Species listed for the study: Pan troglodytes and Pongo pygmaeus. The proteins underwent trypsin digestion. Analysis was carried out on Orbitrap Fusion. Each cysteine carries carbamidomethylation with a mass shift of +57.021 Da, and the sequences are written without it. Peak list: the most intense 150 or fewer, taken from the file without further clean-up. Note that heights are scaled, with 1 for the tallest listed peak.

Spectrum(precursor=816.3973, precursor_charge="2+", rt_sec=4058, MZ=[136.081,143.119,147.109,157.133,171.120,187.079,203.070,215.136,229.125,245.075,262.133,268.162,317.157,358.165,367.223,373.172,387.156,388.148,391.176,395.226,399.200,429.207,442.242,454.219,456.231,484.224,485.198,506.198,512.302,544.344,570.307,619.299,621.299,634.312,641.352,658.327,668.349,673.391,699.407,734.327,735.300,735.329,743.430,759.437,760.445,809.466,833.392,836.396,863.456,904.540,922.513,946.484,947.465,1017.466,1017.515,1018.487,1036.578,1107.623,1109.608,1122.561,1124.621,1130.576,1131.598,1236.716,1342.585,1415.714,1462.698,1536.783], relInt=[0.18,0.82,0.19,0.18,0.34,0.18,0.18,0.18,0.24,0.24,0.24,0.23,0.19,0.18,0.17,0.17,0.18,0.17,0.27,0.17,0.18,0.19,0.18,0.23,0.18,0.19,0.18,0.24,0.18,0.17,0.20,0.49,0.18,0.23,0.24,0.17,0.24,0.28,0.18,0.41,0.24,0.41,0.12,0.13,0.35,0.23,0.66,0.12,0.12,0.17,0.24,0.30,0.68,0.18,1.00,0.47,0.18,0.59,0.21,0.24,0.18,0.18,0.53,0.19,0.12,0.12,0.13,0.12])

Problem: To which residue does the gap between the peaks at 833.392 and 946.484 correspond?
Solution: Delta = 113.092; match: leucine or isoleucine (L/I) (residue mass 113.084).

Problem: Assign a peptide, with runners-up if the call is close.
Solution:
#1 GLSDELALVDLDEDK, 0.99

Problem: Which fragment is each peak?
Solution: 391.18 = y3, 619.30 = y5, 734.33 = y6, 833.39 = y7, 946.48 = y8, 1017.52 = y9, 1130.58 = y10, 373.17 = b4, 143.12 = a2, 358.17 = DEL internal

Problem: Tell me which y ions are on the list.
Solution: y3, y5, y6, y7, y8, y9 and y10.

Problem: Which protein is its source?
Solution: L-lactate dehydrogenase (LDHAL6B, H2Q9I9, Pan troglodytes), residues 92 to 106; number of other genes with the same peptide: 2.

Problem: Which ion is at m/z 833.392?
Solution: The ion y7 accounts for m/z 833.392: the last 7 residues (VDLDEDK), charge 1+.

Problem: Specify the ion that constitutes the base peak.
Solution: m/z 1017.515: y9, the last 9 residues (ALVDLDEDK), charge 1+.